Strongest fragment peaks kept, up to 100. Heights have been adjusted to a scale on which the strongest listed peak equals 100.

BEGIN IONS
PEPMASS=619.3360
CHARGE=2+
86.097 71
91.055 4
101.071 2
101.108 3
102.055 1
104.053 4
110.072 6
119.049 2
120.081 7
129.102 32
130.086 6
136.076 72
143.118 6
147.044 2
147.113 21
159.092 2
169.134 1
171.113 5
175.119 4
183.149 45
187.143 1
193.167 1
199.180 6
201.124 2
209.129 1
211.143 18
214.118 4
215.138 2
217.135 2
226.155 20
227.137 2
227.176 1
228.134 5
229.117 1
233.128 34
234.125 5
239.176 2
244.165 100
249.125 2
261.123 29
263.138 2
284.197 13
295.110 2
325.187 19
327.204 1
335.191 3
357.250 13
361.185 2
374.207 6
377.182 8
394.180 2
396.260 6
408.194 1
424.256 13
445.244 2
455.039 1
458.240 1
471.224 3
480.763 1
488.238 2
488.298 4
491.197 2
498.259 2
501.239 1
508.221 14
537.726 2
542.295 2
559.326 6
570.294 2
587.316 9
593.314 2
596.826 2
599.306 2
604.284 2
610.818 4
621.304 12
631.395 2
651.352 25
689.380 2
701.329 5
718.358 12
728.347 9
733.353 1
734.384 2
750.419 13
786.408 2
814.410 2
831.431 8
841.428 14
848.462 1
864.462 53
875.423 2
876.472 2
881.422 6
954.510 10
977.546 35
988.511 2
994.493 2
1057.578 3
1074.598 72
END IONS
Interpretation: YPLNVYMLPK
Estimated confidence: 0.99
Could also be: none
PTMs: none
Elemental formula: C60H92N12O14S
Theoretical neutral mass: 1236.6577 Da
Backbone bonds with an ion: 8 of 9
Protein: Adenosylhomocysteinase (NEMVEDRAFT_v1g234207, A7RME1)
Position in protein: 381-390
Annotation:
imm. L/I	86.097
imm. K	101.108
imm. M	104.053
y1-H2O+	129.102
y1-NH3+	130.086
imm. Y	136.076
y1+	147.113
int(PL-CO)	183.149
int(PL)	211.143
int(NV)	214.118
y2-H2O+	226.155
y2-NH3+	227.137
int(LN)	228.134
a2+	233.128
y2+	244.165
b2+	261.123
int(VY)	263.138
int(YM)	295.110
int(PLN)	325.187
int(LNV)	327.204
y3+	357.250
b3+	374.207
int(NVY)	377.182
int(VYM)	394.180
int(YML)	408.194
int(PLNV)	424.256
b4-NH3+	471.224
y8-NH3++	480.763
int(NVYM)	508.221
a5+	559.326
b5-NH3+	570.294
b5+	587.316
parent-NH3++	610.818
y5+	651.352
int(PLNVYM)	718.358
b6-NH3+	733.353
y6+	750.419
y7+	864.462
b7+	881.422
y8+	977.546
y9-NH3+	1057.578
y9+	1074.598

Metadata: Sampled organism(s): Nematostella vectensis. Digestion protease: trypsin. Tandem mass spectra were obtained on Q Exactive. Fragment peaks have been charge-reduced to 1+ wherever their charge could be determined.